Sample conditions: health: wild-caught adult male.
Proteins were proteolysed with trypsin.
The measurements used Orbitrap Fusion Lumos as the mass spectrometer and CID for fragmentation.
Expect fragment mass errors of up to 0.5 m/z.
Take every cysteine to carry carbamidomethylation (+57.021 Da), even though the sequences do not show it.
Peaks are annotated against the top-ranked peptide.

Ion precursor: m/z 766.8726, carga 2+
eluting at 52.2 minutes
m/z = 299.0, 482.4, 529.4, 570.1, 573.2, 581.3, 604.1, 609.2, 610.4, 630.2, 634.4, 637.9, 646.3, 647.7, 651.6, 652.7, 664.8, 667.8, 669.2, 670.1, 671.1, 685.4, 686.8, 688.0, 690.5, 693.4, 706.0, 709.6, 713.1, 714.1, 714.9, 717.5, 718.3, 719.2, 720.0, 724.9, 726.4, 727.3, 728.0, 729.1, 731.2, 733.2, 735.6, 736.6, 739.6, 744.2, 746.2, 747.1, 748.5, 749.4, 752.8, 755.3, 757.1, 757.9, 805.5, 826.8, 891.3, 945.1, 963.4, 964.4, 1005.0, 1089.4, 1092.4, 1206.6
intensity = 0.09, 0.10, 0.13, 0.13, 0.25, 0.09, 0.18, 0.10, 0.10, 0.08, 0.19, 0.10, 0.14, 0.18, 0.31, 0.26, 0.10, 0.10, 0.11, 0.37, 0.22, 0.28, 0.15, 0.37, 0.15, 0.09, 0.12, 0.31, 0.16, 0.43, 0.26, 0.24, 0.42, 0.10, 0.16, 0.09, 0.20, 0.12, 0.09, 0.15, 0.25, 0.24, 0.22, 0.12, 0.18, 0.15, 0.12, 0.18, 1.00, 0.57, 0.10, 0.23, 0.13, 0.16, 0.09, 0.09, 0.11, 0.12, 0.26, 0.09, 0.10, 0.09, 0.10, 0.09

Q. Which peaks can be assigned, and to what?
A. 573.2 is y5, 688.0 is y6 +D, 963.4 is y8 +FK, 482.4 is y8^2, 1092.4 is y9 +E, 1206.6 is y10 +N, 685.4 is y11^2 +Y, 570.1 is b4, 1089.4 is b8, 299.0 is a2, 757.9 is precursor-H2O^2, 964.4 is y8 isotope

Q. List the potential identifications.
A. YYNEFKDEVVAR, secure

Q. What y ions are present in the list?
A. y5, y6, y8, y9, y10 and y11.